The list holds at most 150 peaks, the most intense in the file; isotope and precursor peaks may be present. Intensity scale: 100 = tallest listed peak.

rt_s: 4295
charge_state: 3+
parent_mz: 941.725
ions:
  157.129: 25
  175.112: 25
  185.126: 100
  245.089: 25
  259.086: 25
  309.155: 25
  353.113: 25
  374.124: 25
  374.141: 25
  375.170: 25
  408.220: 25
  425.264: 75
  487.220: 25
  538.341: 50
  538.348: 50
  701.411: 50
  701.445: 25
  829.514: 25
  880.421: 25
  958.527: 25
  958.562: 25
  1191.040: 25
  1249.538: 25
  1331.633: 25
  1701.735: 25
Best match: AIAPM[Oxidation]ELS[Phospho]DGES[Phospho]DDEEEQYIHLR 0.90
Molecular formula: C111H173N29O51P2S
Calculated monoisotopic mass: 2822.1031 Da
Matched intensity: 48%
Bond coverage: 6 of 22
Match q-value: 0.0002
Measured neutral mass: 2822.153 Da
Fragment assignments: b2 at 185.126, int. PM[Oxidation]E at 374.141, y3 at 425.264, int. PM[Oxidation]EL at 487.220, y4 at 538.348, y5 at 701.411, y7 at 958.527, y10 at 1331.633, y14-H3PO4 at 1701.735

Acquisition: The sample was obtained from Chlamydomonas reinhardtii. The enzyme used for digestion was trypsin. Which instrument? TripleTOF 5600.